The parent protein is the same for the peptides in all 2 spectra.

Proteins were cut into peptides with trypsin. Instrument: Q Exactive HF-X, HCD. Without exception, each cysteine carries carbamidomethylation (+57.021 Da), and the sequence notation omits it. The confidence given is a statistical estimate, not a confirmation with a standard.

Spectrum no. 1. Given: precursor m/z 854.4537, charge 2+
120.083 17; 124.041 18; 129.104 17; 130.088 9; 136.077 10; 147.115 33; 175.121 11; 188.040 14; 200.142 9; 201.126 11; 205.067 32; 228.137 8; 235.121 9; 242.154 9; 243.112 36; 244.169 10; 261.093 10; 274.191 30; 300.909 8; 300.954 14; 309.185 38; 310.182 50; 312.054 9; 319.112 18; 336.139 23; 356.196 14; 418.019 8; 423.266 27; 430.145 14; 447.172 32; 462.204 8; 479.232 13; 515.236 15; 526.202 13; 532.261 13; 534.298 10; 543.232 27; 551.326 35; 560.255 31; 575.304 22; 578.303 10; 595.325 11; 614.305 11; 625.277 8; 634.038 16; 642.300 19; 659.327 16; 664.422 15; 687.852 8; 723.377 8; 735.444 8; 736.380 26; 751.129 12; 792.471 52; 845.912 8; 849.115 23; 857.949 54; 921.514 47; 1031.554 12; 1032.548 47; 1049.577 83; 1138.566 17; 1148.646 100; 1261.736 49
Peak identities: 147.115 [y1+]; 310.182 [y2+]; 423.266 [y3+]; 551.326 [y4+]; 735.444 [y6+]; 792.471 [y7+]; 921.514 [y8+]; 1049.577 [y9+]; 1148.646 [y10+]; 1261.736 [y11+]; 205.067 [b2+]; 319.112 [b3+]; 447.172 [b4+]; 560.255 [b5+]; 659.327 [b6+]; 129.104 [y1-H2O+]; 130.088 [y1-NH3+]; 534.298 [y4-NH3+]; 1032.548 [y9-NH3+]; 430.145 [b4-NH3+]; 543.232 [b5-NH3+]; 595.325 [b6-CH4SO+]; 642.300 [b6-NH3+]; 532.261 [a5+]; 200.142 [int. VQ-CO]; 228.137 [int. VQ]; 242.154 [int. QL]; 243.112 [int. NQ]; 356.196 [int. NQL]; 136.077 [imm. Y]
First choice: GM(ox)NQLVQEGAIQLYK
Certainty: almost certain

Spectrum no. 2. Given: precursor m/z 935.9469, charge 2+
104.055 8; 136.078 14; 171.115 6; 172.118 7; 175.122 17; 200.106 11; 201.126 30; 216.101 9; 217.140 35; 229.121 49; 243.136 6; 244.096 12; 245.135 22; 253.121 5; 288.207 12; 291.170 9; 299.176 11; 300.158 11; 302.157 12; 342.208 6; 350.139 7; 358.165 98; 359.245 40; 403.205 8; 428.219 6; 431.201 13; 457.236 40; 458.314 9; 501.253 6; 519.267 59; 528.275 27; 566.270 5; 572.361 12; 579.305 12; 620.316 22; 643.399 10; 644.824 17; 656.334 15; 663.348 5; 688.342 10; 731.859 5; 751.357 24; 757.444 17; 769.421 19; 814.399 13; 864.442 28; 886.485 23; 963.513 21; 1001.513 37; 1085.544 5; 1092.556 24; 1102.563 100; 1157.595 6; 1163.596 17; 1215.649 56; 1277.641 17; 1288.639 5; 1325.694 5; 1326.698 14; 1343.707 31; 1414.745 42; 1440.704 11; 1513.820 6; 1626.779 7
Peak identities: 291.170 [y3+]; 519.267 [y5+]; 620.316 [y6+]; 751.357 [y7+]; 864.442 [y8+]; 963.513 [y9+]; 1092.556 [y10+]; 1163.596 [y11+]; 1277.641 [y12+]; 1440.704 [y13+]; 1626.779 [y15+]; 245.135 [b2+]; 302.157 [b3+]; 431.201 [b4+]; 501.253 [y5-H2O+]; 217.140 [a2+]; 403.205 [a4+]; 300.158 [int. LGE]; 342.208 [int. EVI]; 350.139 [int. GEY]; 104.055 [imm. M]; 136.078 [imm. Y]
First choice: MLGEYNAEVIMTPMGSK
Certainty: highly likely
Likely co-fragmented peptide: DLEVAQLTDENANVALR (2+), giving 175.122 [y1+]; 229.121 [b2+]; 288.207 [y2+]; 358.165 [b3+]; 359.245 [y3+]; 457.236 [b4+]; 458.314 [y4+]; 528.275 [b5+]; 572.361 [y5+]; 643.399 [y6+]; 656.334 [b6+]; 757.444 [y7+]; 769.421 [b7+]; 886.485 [y8+]; 1001.513 [y9+]; 1102.563 [y10+]; 1215.649 [y11+]; 1343.707 [y12+]; 1414.745 [y13+]; 1513.820 [y14+]

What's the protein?
Peptide chain release factor 3 (prfC, A0AAW9K0V8, Carnobacterium maltaromaticum).

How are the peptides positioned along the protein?
GMNQLVQEGAIQLYK (416-430), MLGEYNAEVIMTPMGSK (454-470).

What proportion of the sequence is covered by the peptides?
32 of 525 residues; coverage 6%.